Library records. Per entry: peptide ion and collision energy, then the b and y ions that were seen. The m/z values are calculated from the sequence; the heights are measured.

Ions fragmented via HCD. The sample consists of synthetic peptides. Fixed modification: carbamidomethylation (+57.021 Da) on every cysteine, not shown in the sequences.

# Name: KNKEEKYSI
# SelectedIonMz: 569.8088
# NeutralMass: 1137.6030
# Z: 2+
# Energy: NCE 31
#m/z  Relative intensity  Ion
132.1019  275  y(1)
219.1339  999  y(2)
243.1452  268  b(2)
379.2138  220  b(6)++
382.1973  175  y(3)
460.7455  686  b(7)++
504.2614  870  b(8)++
505.7613  319  y(8)++
510.2922  274  y(4)
629.3253  443  b(5)
639.3348  330  y(5)
757.4203  563  b(6)
768.3774  237  y(6)
896.4724  562  y(7)
920.4836  538  b(7)
1010.5153  713  y(8)

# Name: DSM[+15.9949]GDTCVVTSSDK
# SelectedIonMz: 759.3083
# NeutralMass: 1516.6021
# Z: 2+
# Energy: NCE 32
#m/z  Relative intensity  Ion
147.1128  108  y(1)
203.0663  75  b(2)
262.1397  145  y(2)
349.1718  235  y(3)
350.1017  204  b(3)
407.1231  89  b(4)
436.2038  461  y(4)
522.1500  69  b(5)
537.2515  999  y(5)
623.1978  61  b(6)
636.3199  600  y(6)
658.2789  128  y(12)++
735.3883  259  y(7)
895.4189  355  y(8)
996.4666  451  y(9)
1111.4935  162  y(10)
1168.5150  797  y(11)
1315.5504  80  y(12)

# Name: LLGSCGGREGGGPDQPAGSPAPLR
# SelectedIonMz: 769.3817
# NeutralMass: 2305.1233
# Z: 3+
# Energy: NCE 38
#m/z  Relative intensity  Ion
175.1190  167  y(1)
227.1754  230  b(2)
277.1765  17  y(5)++
284.1969  75  b(3)
371.2289  24  b(4)
385.2558  130  y(3)
433.2481  93  y(9)++
456.2929  46  y(4)
553.3456  465  y(5)
640.3777  104  y(6)
657.2988  13  b(14)++
697.3992  477  y(7)
768.4363  333  y(8)
859.9321  27  y(18)++
865.4890  999  y(9)
888.4428  87  y(19)++
961.4447  17  b(21)++
968.4581  83  y(20)++
993.5476  236  y(10)
1011.9741  53  y(21)++
1040.4849  498  y(22)++
1097.0269  52  y(23)++
1101.5106  80  b(12)
1108.5746  18  y(11)
1313.5903  210  b(14)
1376.6917  33  y(15)
1441.6488  57  b(15)
1505.7343  22  y(16)

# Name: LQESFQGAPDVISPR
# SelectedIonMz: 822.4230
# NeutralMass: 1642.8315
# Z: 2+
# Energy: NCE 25
#m/z  Relative intensity  Ion
175.1190  12  y(1)
242.1499  381  b(2)
272.1717  138  y(2)
359.2037  424  y(3)
371.1925  205  b(3)
392.2216  2  y(7)++
458.2245  90  b(4)
472.2878  111  y(4)
520.2802  12  y(10)++
571.3562  110  y(5)
593.8144  18  y(11)++
605.2930  108  b(5)
637.3304  4  y(12)++
686.3832  20  y(6)
701.8517  62  y(13)++
733.3515  169  b(6)
765.8810  51  y(14)++
783.4359  999  y(7)
790.3730  56  b(7)
854.4730  167  y(8)
861.4101  234  b(8)
911.4945  744  y(9)
958.4629  5  b(9)
1039.5531  345  y(10)
1073.4899  12  b(10)
1172.5582  32  b(11)
1186.6215  163  y(11)
1273.6536  210  y(12)
1285.6423  69  b(12)
1372.6743  22  b(13)
1402.6962  255  y(13)

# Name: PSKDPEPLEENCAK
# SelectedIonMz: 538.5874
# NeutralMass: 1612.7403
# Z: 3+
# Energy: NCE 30
#m/z  Relative intensity  Ion
147.1128  368  y(1)
157.0972  80  b(3)++
185.0921  117  b(2)
263.1370  172  b(5)++
313.1870  164  b(3)
327.6583  428  b(6)++
376.1847  450  b(7)++
378.1806  75  y(3)
428.2140  262  b(4)
432.7267  235  b(8)++
480.7264  999  y(8)++
492.2235  181  y(4)
497.2480  94  b(9)++
621.2661  345  y(5)
654.3093  506  b(6)
750.3087  881  y(6)
863.3928  827  y(7)
960.4455  474  y(8)

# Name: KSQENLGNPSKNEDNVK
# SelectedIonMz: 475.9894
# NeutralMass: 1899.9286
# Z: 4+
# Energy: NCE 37
#m/z  Relative intensity  Ion
147.1128  367  y(1)
216.1343  260  b(2)
237.1214  8  b(4)++
246.1812  109  y(2)
294.1428  101  b(5)++
302.6505  7  y(5)++
344.1928  186  b(3)
350.6848  22  b(6)++
360.2242  207  y(3)
423.7194  108  y(7)++
467.2354  211  y(8)++
473.2354  186  b(4)
475.2511  185  y(4)
515.7618  999  y(9)++
528.2595  8  b(10)++
572.7833  51  y(10)++
587.2784  508  b(5)
601.2940  114  y(11)++
604.2937  153  y(5)
649.3284  14  b(12)++
657.8361  40  y(12)++
718.3366  460  y(6)
757.3839  129  b(7)
771.3632  12  b(14)++
846.4316  188  y(7)
871.4268  23  b(8)
933.4636  303  y(8)
1030.5164  115  y(9)

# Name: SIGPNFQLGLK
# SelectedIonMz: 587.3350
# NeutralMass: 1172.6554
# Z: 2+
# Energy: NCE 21
#m/z  Relative intensity  Ion
147.1128  29  y(1)
201.1234  165  b(2)
258.1448  48  b(3)
260.1969  7  y(2)
317.2183  32  y(3)
355.1976  1  b(4)
410.2398  6  y(7)++
430.3024  22  y(4)
458.7662  161  y(8)++
469.2405  5  b(5)
487.2769  999  y(9)++
543.8190  29  y(10)++
558.3610  25  y(5)
616.3090  5  b(6)
705.4294  24  y(6)
744.3675  4  b(7)
819.4723  19  y(7)
857.4516  6  b(8)
914.4730  2  b(9)
916.5251  58  y(8)
973.5466  340  y(9)
1027.5571  7  b(10)

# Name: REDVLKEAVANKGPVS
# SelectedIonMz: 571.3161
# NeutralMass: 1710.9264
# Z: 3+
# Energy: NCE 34
#m/z  Relative intensity  Ion
106.0499  52  y(1)
205.1183  19  y(2)
244.1474  6  y(5)++
286.1510  23  b(2)
302.1711  89  y(3)
359.1925  77  y(4)
386.2216  6  y(8)++
401.1779  388  b(3)
421.7402  56  y(9)++
435.7376  409  b(7)++
471.2562  373  b(8)++
487.2875  136  y(5)
500.2463  470  b(4)
520.7904  79  b(9)++
550.3090  61  y(11)++
556.3090  37  b(10)++
601.3304  128  y(6)
613.3304  999  b(5)
672.3675  303  y(7)
677.3779  44  b(12)++
705.8886  103  b(13)++
741.4254  273  b(6)
754.4150  16  b(14)++
771.4359  118  y(8)
803.9492  22  b(15)++
842.4730  135  y(9)
870.4680  41  b(7)
941.5051  37  b(8)
971.5156  67  y(10)
1040.5735  16  b(9)
1099.6106  11  y(11)
1111.6106  13  b(10)
1225.6536  8  b(11)

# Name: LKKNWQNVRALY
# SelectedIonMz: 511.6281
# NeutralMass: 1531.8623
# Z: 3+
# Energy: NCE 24
#m/z  Relative intensity  Ion
182.0812  595  y(1)
242.1863  124  b(2)
295.1652  43  y(2)
335.7054  38  b(5)++
368.2110  16  y(6)++
370.2813  15  b(3)
399.7347  141  b(6)++
432.2403  26  y(7)++
456.7561  76  b(7)++
484.3242  25  b(4)
506.2903  765  b(8)++
522.3035  178  y(4)
525.2800  44  y(8)++
582.3015  9  y(9)++
584.3409  44  b(9)++
619.8594  140  b(10)++
621.3719  130  y(5)
646.3489  999  y(10)++
670.4035  26  b(5)
676.4015  641  b(11)++
710.3964  638  y(11)++
735.4148  331  y(6)
798.4621  13  b(6)
863.4734  40  y(7)
1049.5527  16  y(8)
1163.5956  18  y(9)